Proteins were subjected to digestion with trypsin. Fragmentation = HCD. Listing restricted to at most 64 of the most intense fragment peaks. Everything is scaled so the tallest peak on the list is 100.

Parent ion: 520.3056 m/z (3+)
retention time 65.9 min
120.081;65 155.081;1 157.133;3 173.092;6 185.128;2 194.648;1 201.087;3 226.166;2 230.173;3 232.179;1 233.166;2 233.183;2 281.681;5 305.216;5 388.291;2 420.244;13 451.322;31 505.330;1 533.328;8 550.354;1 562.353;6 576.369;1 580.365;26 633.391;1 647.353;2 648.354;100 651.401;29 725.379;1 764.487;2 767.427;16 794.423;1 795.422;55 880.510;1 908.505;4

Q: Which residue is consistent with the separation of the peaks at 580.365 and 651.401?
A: They sit 71.036 apart, and that matches alanine (A) (residue mass 71.037).

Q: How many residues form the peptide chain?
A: 8 residues in total.

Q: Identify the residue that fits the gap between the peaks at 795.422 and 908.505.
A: A residue mass of 113.084, that of leucine or isoleucine (L/I), matches the observed gap of 113.083.

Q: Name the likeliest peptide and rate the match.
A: [+304.2071]-DIDFLAEK[+304.2071]
Confidence: confident

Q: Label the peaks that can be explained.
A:
imm. F	120.08
int LA-CO	157.13
int AE-CO	173.09
int LA	185.13
int AE	201.09
y1²⁺	226.17
y2-H2O²⁺	281.68
cleaved tag	305.22
b1	420.24
y1	451.32
a2	505.33
b2	533.33
y2-H2O	562.35
y2	580.37
y3-H2O	633.39
b3	648.35
y3	651.40
y4	764.49
a4	767.43
b4	795.42
a5	880.51
b5	908.51

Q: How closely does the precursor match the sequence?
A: Taking 520.3039 as the calculated m/z, the error equals +3.2 ppm.